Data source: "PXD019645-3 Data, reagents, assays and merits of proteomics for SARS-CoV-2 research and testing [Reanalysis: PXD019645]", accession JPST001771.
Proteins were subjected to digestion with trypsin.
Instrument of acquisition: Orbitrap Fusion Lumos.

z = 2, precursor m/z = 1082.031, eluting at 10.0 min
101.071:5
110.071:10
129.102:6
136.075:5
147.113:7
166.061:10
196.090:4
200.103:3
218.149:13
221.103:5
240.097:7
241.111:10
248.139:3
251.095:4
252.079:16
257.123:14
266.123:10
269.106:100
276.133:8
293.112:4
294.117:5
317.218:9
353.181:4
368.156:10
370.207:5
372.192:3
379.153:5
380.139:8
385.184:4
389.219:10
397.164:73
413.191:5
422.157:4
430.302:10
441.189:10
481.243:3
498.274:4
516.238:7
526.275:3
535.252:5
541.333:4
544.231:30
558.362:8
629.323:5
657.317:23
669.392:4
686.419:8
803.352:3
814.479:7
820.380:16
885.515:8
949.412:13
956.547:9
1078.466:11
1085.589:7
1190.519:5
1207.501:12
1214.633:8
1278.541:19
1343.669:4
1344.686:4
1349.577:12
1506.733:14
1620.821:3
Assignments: 269.106 -> b2, 397.164 -> b3, 544.231 -> b4, 657.317 -> b5, 1278.541 -> b10, 820.380 -> b6, 1506.733 -> y13, 257.123 -> int(QQ), 218.149 -> y2, 949.412 -> b7, 1349.577 -> b11, 1207.501 -> b9, 1078.466 -> b8, 110.071 -> Imm-H, 266.123 -> int(HQ), 241.111 -> a2, 430.302 -> y4, 389.219 -> int(QFL), 317.218 -> y3, 956.547 -> y9, 885.515 -> y8, 686.419 -> y6, 276.133 -> int(QF), 380.139 -> b3-NH3, 558.362 -> y5, 1214.633 -> y11, 814.479 -> y7, 147.113 -> y1, 516.238 -> a4, 1085.589 -> y10, 129.102 -> y1-H2O, 370.207 -> int(QQL), 379.153 -> b3-H2O, 136.075 -> Imm-Y, 629.323 -> a5, 101.071 -> Imm-Q, 413.191 -> int(HQF), 385.184 -> int(QQQ), 422.157 -> int(YEE), 293.112 -> int(YE), 669.392 -> y6-NH3, 1343.669 -> y12, 251.095 -> b2-H2O, 541.333 -> y5-NH3, 803.352 -> b13^2+, 200.103 -> int(AQ), 248.139 -> int(QF-CO), 526.275 -> int(HQFL)
Matches:
1. MHQFLYEEEAAQQQLVAK: almost certain, 99%
Modified residues: none
Molecular formula: C96H147N25O30S
Intensity explained: 85%
Measured neutral mass: 2162.047 Da
Order not shown by the fragments: M1-H2